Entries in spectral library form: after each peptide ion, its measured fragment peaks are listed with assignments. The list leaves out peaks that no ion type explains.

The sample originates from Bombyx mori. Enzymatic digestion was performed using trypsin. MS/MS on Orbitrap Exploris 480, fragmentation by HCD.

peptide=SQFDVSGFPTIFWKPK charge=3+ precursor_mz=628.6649
- 159.0927 = 20 immonium W
- 171.1141 = 14 internal PT-CO
- 181.0969 = 11 internal PT-H2O
- 187.1089 = 21 internal VS
- 188.1042 = 7 a2
- 198.0886 = 6 b2-H2O
- 199.0731 = 16 b2-NH3
- 199.1089 = 17 internal PT
- 215.1042 = 10 internal DV
- 216.0993 = 100 b2
- 226.1558 = 11 y2-H2O
- 235.1085 = 11 internal FD-CO
- 244.1669 = 50 y2
- 263.1045 = 33 internal FD
- 292.1315 = 8 internal SGF
- 294.1827 = 11 internal PTI-H2O
- 302.1377 = 5 internal DVS
- 306.1616 = 8 internal FW-CO
- 312.1927 = 9 internal PTI
- 315.1838 = 18 internal WK
- 334.1558 = 20 internal FW
- 362.1733 = 5 internal FDV
- 363.1682 = 5 b3
- 372.2634 = 23 y3
- 447.2408 = 4 internal IFW
- 459.2645 = 14 internal FPTI
- 461.1713 = 5 b4-NH3
- 462.2497 = 5 internal FWK
- 508.8035 = 19 y8^2
- 558.3468 = 16 y4
- 645.3456 = 14 internal PTIFW
- 705.4138 = 35 y5
- 773.4418 = 16 internal PTIFWK
- 818.4971 = 15 y6
- 919.5449 = 15 y7
- 998.5882 = 7 y8-H2O
- 1016.6006 = 56 y8
- 1220.6952 = 9 y10
- 1307.7208 = 13 y11
Match probability: 0.99